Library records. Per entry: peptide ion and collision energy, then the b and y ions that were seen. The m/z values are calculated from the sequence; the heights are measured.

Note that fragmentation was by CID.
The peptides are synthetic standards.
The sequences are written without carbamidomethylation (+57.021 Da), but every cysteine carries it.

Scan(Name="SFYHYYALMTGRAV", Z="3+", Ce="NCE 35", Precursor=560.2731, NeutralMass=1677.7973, MZ=[173.1159,189.1234,235.1077,252.1505,317.6707,345.2245,374.2127,398.1711,402.2459,409.7313,431.1819,491.2629,503.2936,523.2426,535.2300,588.7628,634.3341,639.2866,641.3240,698.2933,745.8479,747.4182,781.3665,796.3900,818.4553,861.3566,932.3937,1045.4778,1176.5183], relInt=[0.8,6.3,2.1,11.1,26.4,3.1,8.9,3.8,83.7,7.7,7.6,3.2,100.0,80.3,11.1,79.2,26.9,95.9,3.0,2.9,4.2,6.1,31.3,0.9,6.5,4.6,35.9,27.3,3.5], label=["y3(2+)","y2","b2","y5(2+)","y6(2+)","y3","y7(2+)","b3","y4","y8(2+)","b6(2+)","y9(2+)","y5","b8(2+)","b4","b9(2+)","y6","b10(2+)","y11(2+)","b5","b12(2+)","y7","b13(2+)","y13(2+)","y8","b6","b7","b8","b9"])

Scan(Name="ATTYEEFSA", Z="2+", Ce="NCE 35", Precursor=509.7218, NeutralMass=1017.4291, MZ=[173.0921,177.0870,274.1397,324.1554,437.2031,453.1980,566.2457,582.2406,695.2883,745.3039,842.3567,846.3516,929.3887,947.3993], relInt=[5.8,18.8,3.7,62.6,18.7,100.0,55.6,16.5,70.7,5.4,31.7,4.3,19.3,0.6], label=["b2","y2","b3","y3","b4","y4","b5","y5","b6","y6","b7","y7","b8","y8"])

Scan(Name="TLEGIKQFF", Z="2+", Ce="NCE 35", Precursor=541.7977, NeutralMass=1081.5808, MZ=[166.0863,215.1390,285.1577,313.1547,341.6998,344.1816,370.2105,385.7240,401.2031,434.7318,441.2133,459.2582,491.2738,514.2871,569.3082,642.3821,682.3923,739.4138,770.4407,868.4564,917.5091,981.5404], relInt=[20.0,36.6,0.2,22.6,0.6,13.7,0.4,2.5,6.7,14.0,6.6,33.8,4.2,39.3,59.2,4.9,7.6,50.2,29.7,100.0,69.2,0.3], label=["y1","b2","y4(2+)","y2","y5(2+)","b3","y6(2+)","b7(2+)","b4","y7(2+)","y3","b8(2+)","y8(2+)","b5","y4","b6","y5","y6","b7","y7","b8","y8"])

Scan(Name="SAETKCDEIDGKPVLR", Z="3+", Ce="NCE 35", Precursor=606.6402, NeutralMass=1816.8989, MZ=[175.1190,194.1394,242.6657,259.1345,288.1190,288.2030,306.7132,335.2239,339.1498,387.2714,389.1667,392.7374,396.6633,449.2794,461.1846,484.3242,513.8007,517.2617,517.7266,571.3142,575.2401,612.4191,651.3295,667.7983,669.4406,677.2923,715.3770,716.3246,765.8589,765.9009,784.4676,792.3193,822.4009,830.4222,865.9407,897.5516,921.3618,1026.5942,1034.4459,1141.6212,1149.4729,1206.4943,1301.6519,1334.5892,1429.7468], relInt=[0.6,0.1,3.6,0.3,3.8,3.8,1.2,14.9,0.2,2.3,3.8,8.1,1.4,16.5,1.2,100.0,17.2,4.4,4.4,4.2,3.1,1.8,30.2,1.3,16.7,2.1,23.4,2.2,44.3,44.3,21.9,10.8,4.2,27.9,1.5,2.8,19.7,1.2,7.7,0.8,15.4,3.7,0.3,0.4,0.1], label=["y1","y3(2+)","y4(2+)","b5(2+)","b3","y2","y5(2+)","y6(2+)","b6(2+)","y3","b4","y7(2+)","b7(2+)","y8(2+)","b8(2+)","y4","y9(2+)","b5","b9(2+)","y10(2+)","b10(2+)","y5","y11(2+)","b12(2+)","y6","b6","y12(2+)","b13(2+)","b14(2+)","y13(2+)","y7","b7","b15(2+)","y14(2+)","y15(2+)","y8","b8","y9","b9","y10","b10","b11","y11","b12","y12"])

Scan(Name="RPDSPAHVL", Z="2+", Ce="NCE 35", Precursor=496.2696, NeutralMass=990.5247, MZ=[220.1368,231.1703,254.1611,268.6632,312.6586,368.2292,369.1881,381.1881,418.2191,430.7223,456.2201,536.3191,553.2729,623.3511,624.3100,738.3781,761.3689,835.4308,860.4373], relInt=[0.1,3.0,3.1,0.1,0.1,2.0,7.6,100.0,0.3,74.4,0.9,0.7,0.2,5.5,15.7,1.6,10.4,0.7,0.2], label=["y4(2+)","y2","b2","y5(2+)","b6(2+)","y3","b3","b7(2+)","y8(2+)","b8(2+)","b4","y5","b5","y6","b6","y7","b7","y8","b8"])

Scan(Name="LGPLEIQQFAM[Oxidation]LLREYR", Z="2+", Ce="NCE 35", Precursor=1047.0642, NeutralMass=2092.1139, MZ=[338.1823,381.2496,467.2249,510.2922,534.2869,623.3260,623.3763,671.8505,736.4100,751.4349,792.4218,849.4941,878.4767,879.4935,913.4851,962.0115,990.5222,996.5295,1026.5619,1067.5667,1097.5990,1214.6350,1244.6344,1342.6936,1357.7184,1470.7522,1470.8025,1583.8363,1626.9036,1712.8789,1755.9462,1825.9629,1919.0095], relInt=[100.0,2.4,16.2,17.7,1.8,20.7,20.7,4.0,9.0,16.9,80.1,15.9,6.2,20.6,80.5,33.4,20.3,10.8,51.2,6.0,19.7,7.2,7.3,8.2,10.3,11.0,11.0,1.2,8.8,1.5,60.5,0.4,17.6], label=["y2","b4","y3","b5","y8(2+)","y4","b6","y10(2+)","y5","b7","y12(2+)","y6","b15(2+)","b8","y14(2+)","y15(2+)","y16(2+)","y7","b9","y8","b10","y9","b11","y10","b12","y11","b13","y12","b14","y13","b15","y14","b16"])

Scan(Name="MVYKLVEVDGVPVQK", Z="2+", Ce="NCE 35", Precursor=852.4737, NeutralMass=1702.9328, MZ=[275.1714,374.2398,394.1795,432.2384,471.2926,522.2745,539.2861,567.7968,570.3610,617.3311,627.3824,635.3585,655.8876,715.3916,734.4269,737.4192,742.4094,779.4209,786.9534,841.4778,863.4695,962.5380,970.5204,1069.5887,1077.5649,1134.5863,1182.6729,1233.6548,1310.7678,1330.7075,1429.7760,1473.8312,1557.8345,1572.8995], relInt=[3.6,1.5,3.5,2.0,100.0,7.7,0.5,0.5,5.6,11.6,46.6,23.2,7.5,1.4,30.1,30.0,35.5,2.7,1.7,14.7,7.9,24.2,40.1,44.8,32.7,5.2,31.6,87.0,3.2,1.3,6.5,1.6,4.6,0.1], label=["y2","y3","b3","b7(2+)","y4","b4","b9(2+)","b10(2+)","y5","b11(2+)","y6","b5","y12(2+)","b13(2+)","b6","y13(2+)","y7","b14(2+)","y14(2+)","y8","b7","b8","y9","y10","b9","b10","y11","b11","y12","b12","b13","y13","b14","y14"])

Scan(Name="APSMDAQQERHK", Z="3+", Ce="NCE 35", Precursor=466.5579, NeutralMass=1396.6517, MZ=[147.1128,169.0972,220.6400,256.1292,284.1717,285.1613,349.1906,387.1697,413.2199,440.2728,448.7385,502.1966,506.2520,557.7509,569.3154,571.7722,573.2337,615.2882,626.2804,663.8146,697.3740,701.2923,829.3509,896.4697,958.3935,1011.4966,1114.4946], relInt=[0.8,15.4,1.4,1.7,0.2,0.1,0.4,1.4,0.7,8.6,17.6,4.4,20.4,0.5,0.8,9.4,0.6,100.0,10.6,16.5,0.5,0.2,0.1,0.2,0.5,0.1,0.2], label=["y1","b2","y3(2+)","b3","y2","y4(2+)","y5(2+)","b4","y6(2+)","y3","y7(2+)","b5","y8(2+)","b10(2+)","y4","y9(2+)","b6","y10(2+)","b11(2+)","y11(2+)","y5","b7","b8","y7","b9","y8","b10"])

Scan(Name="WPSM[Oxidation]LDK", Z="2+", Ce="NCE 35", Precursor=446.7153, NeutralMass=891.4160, MZ=[147.1128,262.1397,284.1393,305.1493,353.6756,371.1714,375.2238,518.2068,522.2592,609.2913,631.2908,706.3440,746.3178], relInt=[9.5,7.1,13.6,1.6,20.6,0.9,4.1,2.5,24.7,38.5,2.0,100.0,13.8], label=["y1","y2","b2","y5(2+)","y6(2+)","b3","y3","b4","y4","y5","b5","y6","b6"])

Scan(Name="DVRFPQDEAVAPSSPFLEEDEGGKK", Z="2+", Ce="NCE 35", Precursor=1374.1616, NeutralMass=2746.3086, MZ=[389.2507,518.2722,518.2933,615.3250,633.3203,663.3279,668.3250,711.8410,743.3835,750.3599,760.3674,762.3629,795.8859,798.8863,845.4202,858.4105,872.4205,891.4054,928.9625,945.4600,987.4531,993.4838,1004.4895,1058.4901,1115.5186,1115.5292,1151.5579,1157.5586,1208.5507,1228.5957,1237.0613,1248.6107,1301.1088,1325.6484,1335.6427,1412.6804,1422.6747,1499.7125,1519.7275,1590.7646,1596.7653,1689.8330,1743.8336,1760.8701,1856.9177,1889.9127,1985.9603], relInt=[2.4,20.7,20.7,2.0,7.7,0.1,0.2,0.6,36.0,0.2,2.2,12.1,0.2,0.6,0.6,86.5,3.9,6.6,0.3,1.3,16.9,0.5,8.0,10.9,8.3,8.3,2.3,49.7,1.5,100.0,0.3,22.0,2.2,3.2,9.4,5.7,5.2,13.0,62.6,25.7,0.7,4.2,6.9,7.2,3.8,24.4,4.2], label=["y4","b4","y5","b5","y6","b12(2+)","y12(2+)","y13(2+)","b6","b14(2+)","y14(2+)","y7","y15(2+)","b15(2+)","y16(2+)","b7","b16(2+)","y8","b17(2+)","y18(2+)","b8","b18(2+)","y9","b9","b20(2+)","y21(2+)","y10","b10","b22(2+)","b11","b23(2+)","y11","b24(2+)","b12","y12","b13","y13","b14","y14","y15","b15","y16","b16","y17","b17","y18","b18"])